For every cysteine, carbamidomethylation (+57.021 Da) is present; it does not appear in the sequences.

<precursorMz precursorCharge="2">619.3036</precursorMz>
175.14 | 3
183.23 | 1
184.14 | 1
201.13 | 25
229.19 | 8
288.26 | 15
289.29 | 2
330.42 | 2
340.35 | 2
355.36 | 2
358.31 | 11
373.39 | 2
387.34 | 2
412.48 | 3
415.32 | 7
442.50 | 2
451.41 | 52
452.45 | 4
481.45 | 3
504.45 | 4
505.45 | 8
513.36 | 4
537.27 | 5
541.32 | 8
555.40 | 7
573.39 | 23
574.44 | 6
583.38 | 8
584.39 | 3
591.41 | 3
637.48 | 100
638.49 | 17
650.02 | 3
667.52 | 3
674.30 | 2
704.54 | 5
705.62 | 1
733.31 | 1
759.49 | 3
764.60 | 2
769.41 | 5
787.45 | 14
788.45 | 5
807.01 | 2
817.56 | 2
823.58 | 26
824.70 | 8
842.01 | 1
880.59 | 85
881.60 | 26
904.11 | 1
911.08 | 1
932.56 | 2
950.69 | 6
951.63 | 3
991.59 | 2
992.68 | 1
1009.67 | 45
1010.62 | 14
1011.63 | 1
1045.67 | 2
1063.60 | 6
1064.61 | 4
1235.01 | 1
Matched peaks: 175.14 = y1, 201.13 = a2, 229.19 = b2, 288.26 = y2, 330.42 = a3, 340.35 = b3-H2O, 358.31 = b3, 387.34 = a4, 412.48 = y5 2+, 415.32 = b4, 451.41 = y3, 452.45 = y3 isotope, 505.45 = y7 2+, 573.39 = a5, 583.38 = b5-H2O, 637.48 = y4, 638.49 = y4 isotope, 759.49 = a6, 769.41 = b6-H2O, 787.45 = b6, 788.45 = b6 isotope, 823.58 = y5, 824.70 = y5 isotope, 880.59 = y6, 881.60 = y6 isotope, 932.56 = b7-H2O, 991.59 = y7-H2O, 1009.67 = y7, 1010.62 = y7 isotope, 1045.67 = b8-H2O, 1063.60 = b8, 1064.61 = b8 isotope
Peptide call: N[Deamidated]LEGWWYIR, 0.99
Modifications: deamidation on N1
Molecular formula: C60H80N14O15
Error: -0.1 ppm
Explained intensity: 85%
Backbone bonds with an ion: 7 of 8
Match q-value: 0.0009
Order not fixed by the main ion series: N1-L2

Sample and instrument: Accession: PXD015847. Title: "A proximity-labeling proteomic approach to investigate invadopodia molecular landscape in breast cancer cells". The sample under study is from Homo sapiens. BioID proximity biotinylation was used to map the in-cell neighbours of the invadopodia protein Tks5 in MDA-MB-231 breast cancer cells seeded on gelatin. Biotinylated proteins captured from cells expressing full-length Tks5-BirA*, PX-domain-deleted Tks5-BirA* (short form, not localized to invadopodia) or BirA* alone were compared by label-free quantification, with biological duplicates each injected three times. Sample details: strain: MDA-MB-231; material: cells; extract: avidin pulldown of biotinylated proteins. The sample was digested using trypsin. Acquisition instrument: LTQ Orbitrap Velos. MS2 resolution: low (0.5 m/z tolerance).